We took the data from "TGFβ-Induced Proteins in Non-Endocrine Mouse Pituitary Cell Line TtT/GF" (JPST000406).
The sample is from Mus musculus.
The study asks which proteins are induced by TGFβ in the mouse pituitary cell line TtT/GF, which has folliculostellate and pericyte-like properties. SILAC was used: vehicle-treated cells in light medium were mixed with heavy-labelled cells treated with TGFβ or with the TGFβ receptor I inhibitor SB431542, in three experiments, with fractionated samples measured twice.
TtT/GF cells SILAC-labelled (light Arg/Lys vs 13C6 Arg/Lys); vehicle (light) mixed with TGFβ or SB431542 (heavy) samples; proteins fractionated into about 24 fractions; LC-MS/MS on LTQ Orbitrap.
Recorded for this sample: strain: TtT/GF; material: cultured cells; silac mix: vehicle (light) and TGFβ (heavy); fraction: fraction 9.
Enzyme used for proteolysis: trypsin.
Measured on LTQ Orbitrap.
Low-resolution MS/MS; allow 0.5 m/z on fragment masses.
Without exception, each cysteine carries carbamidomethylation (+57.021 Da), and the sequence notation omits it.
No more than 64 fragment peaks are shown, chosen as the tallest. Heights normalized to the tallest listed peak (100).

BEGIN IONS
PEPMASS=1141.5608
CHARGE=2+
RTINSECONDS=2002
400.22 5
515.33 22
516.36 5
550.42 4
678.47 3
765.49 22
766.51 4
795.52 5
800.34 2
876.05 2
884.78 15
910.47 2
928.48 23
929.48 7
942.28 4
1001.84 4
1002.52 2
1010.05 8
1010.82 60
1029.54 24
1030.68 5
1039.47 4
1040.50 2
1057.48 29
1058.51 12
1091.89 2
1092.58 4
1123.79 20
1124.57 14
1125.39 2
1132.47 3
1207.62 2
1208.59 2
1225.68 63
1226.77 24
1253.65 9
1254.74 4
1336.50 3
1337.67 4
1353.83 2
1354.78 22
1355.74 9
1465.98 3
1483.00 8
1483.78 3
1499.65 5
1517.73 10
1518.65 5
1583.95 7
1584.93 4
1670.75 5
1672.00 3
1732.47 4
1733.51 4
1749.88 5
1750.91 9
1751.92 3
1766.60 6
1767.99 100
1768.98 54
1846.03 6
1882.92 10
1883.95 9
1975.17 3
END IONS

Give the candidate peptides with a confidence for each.
* VYHDPSTQEPVTYSQLQQR[Label:13C(6)] - 0.99

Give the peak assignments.
| m/z | ion |
|---|---|
| 400.22 | b3 |
| 515.33 | b4 |
| 516.36 | b4 iso1 |
| 550.42 | y4 |
| 678.47 | y5 |
| 765.49 | y6 |
| 766.51 | y6 iso1 |
| 800.34 | b7 |
| 884.78 | y15++ |
| 910.47 | b8-H2O |
| 928.48 | b8 or y7 |
| 1010.82 | y17++ |
| 1029.54 | y8 |
| 1030.68 | y8 iso1 |
| 1039.47 | b9-H2O |
| 1057.48 | b9 |
| 1058.51 | b9 iso1 |
| 1207.62 | y10-H2O |
| 1225.68 | y10 |
| 1226.77 | y10 iso1 |
| 1253.65 | b11 |
| 1254.74 | b11 iso1 |
| 1354.78 | y11 |
| 1355.74 | y11 iso1 |
| 1499.65 | b13-H2O |
| 1517.73 | b13 |
| 1518.65 | b13 iso1 |
| 1583.95 | y13 |
| 1584.93 | y13 iso1 |
| 1749.88 | y15-H2O |
| 1750.91 | y15-NH3 |
| 1751.92 | y15-NH3 iso1 |
| 1767.99 | y15 |
| 1768.98 | y15 iso1 |
| 1846.03 | b16 |
| 1882.92 | y16 |
| 1883.95 | y16 iso1 |

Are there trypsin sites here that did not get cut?
No missed sites.

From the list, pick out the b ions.
b3, b4, b7, b9, b11, b13 and b16.

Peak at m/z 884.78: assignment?
m/z 884.78 is assigned as y15++, that is, the last 15 residues (PSTQEPVTYSQLQQR), charge 2+.

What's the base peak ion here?
m/z 1767.99 = y15; the last 15 residues (PSTQEPVTYSQLQQR), charge 1+.